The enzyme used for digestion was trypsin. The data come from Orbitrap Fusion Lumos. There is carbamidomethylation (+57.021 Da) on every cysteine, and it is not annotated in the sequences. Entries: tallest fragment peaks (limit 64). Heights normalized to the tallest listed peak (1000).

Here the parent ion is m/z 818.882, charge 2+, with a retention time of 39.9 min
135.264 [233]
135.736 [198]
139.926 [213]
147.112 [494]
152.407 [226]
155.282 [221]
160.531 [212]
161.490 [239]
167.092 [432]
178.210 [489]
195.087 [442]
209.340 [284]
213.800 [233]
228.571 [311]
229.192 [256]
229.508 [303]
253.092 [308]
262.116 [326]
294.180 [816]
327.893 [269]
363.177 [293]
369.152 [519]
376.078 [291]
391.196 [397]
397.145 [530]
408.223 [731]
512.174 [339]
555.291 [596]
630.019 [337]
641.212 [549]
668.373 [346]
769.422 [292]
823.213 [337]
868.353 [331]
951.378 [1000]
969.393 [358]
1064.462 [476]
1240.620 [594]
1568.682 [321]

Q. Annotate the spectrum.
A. {"147.11": "y1", "167.09": "internal GH-CO", "195.09": "internal GH", "253.09": "internal HD", "262.12": "internal FN", "294.18": "y2", "369.15": "a4", "391.20": "y3-NH3", "397.15": "b4", "408.22": "y3", "512.17": "b5", "555.29": "y4", "641.21": "b6", "668.37": "y5", "769.42": "y6", "868.35": "b8", "951.38": "b9-H2O", "969.39": "b9", "1064.46": "b10-H2O", "1240.62": "y10"}

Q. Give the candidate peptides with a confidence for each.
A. SN[Deamidated]GHDENLTLFNFK - highly likely

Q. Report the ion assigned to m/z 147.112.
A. At m/z 147.112 the ion is y1, which denotes the last residue (K), charge 1+.